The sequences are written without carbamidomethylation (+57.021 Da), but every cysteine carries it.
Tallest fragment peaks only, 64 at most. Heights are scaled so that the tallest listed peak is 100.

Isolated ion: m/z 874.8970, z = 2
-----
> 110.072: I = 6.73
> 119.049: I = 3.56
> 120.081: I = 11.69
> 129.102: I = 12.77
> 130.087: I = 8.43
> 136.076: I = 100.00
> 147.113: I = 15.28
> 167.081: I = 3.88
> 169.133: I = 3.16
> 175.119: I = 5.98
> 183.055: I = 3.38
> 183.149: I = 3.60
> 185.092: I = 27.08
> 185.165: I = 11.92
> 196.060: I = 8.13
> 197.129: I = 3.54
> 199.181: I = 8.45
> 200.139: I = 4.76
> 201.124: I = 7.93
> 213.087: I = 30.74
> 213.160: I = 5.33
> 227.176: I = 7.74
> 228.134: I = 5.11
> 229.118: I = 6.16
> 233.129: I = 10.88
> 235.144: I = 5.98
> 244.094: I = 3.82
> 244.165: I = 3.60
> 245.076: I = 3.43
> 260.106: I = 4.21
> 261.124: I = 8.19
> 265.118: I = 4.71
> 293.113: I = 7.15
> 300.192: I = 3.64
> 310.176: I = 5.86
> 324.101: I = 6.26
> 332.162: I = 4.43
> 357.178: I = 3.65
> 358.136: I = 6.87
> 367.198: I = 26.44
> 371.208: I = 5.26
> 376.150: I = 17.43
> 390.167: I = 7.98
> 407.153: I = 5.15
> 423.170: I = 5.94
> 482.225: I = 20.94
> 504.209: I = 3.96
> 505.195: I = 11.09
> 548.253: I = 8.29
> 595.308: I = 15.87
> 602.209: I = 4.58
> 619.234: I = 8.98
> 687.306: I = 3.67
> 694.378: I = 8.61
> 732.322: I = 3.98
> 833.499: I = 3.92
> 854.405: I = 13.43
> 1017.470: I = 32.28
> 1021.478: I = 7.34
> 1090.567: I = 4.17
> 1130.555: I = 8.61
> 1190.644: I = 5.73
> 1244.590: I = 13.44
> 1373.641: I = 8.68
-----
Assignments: 147.113 y1 +K | 310.176 y2 +Y | 367.198 y3 +G | 482.225 y4 +D | 595.308 y5 +I | 694.378 y6 +V | 854.405 y7 +C | 1017.470 y8 +Y | 1130.555 y9 +I | 1244.590 y10 +N | 1373.641 y11 +E | 213.087 b2 +DP | 376.150 b3 +Y | 505.195 b4 +E | 619.234 b5 +N | 732.322 b6 +I | 129.102 y1-H2O | 130.087 y1-NH3 | 358.136 b3-H2O | 602.209 b5-NH3 | 185.092 a2 | 185.165 VI-CO internal | 200.139 NI-CO internal | 201.124 ID-CO internal | 213.160 VI internal | 228.134 NI internal | 229.118 ID internal | 233.129 PY-CO internal | 244.094 EN internal | 260.106 CV internal | 261.124 PY internal | 265.118 YE-CO internal | 293.113 YE internal | 324.101 YC internal | 357.178 ENI internal | 390.167 PYE internal | 423.170 YCV internal | 504.209 PYEN internal | 136.076 Imm-Y
Ranking:
- DPYENIYCVIDGYK, probability 99%
Modified residues: only the fixed ones
Intensity explained: 79%
Cleavages seen: 12 of 13
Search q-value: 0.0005
Stretches of unproven order: D1-P2

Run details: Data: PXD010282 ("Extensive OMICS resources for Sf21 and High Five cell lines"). Organisms in this study: Spodoptera frugiperda and Trichoplusia ni. Sample conditions: strain: Sf21; material: cells; extract: tryptic peptides, high pH reversed-phase prefractionated; method: MaxQuant Andromeda peak list, HCD FTMS. Proteolysis was carried out with trypsin. The software merged each recognised isotope cluster into one peak at charge 1.